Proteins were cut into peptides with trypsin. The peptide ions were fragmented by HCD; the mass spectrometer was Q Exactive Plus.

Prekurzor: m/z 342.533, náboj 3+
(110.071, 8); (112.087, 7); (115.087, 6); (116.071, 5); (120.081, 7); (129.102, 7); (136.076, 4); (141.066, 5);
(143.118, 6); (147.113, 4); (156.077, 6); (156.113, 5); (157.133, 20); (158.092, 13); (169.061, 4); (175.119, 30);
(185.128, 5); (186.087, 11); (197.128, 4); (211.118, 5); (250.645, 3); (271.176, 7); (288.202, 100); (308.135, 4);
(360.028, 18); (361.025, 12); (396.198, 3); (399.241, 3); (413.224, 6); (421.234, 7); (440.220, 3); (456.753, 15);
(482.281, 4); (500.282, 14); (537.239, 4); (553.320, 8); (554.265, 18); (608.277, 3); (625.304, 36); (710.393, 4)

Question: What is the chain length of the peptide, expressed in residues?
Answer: The peptide has 9 residues.

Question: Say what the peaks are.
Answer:
  175.119 y1
  288.202 y2
  500.282 y4
  250.645 y4²⁺
  421.234 y7²⁺
  456.753 y8²⁺
  185.128 b2
  158.092 y1-NH3
  710.393 y6-NH3
  157.133 a2
  271.176 a3
  186.087 int AN
  413.224 int ANAR
  112.087 immonium R-NH3

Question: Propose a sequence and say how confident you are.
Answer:
#1 LANARPDLR: 0.99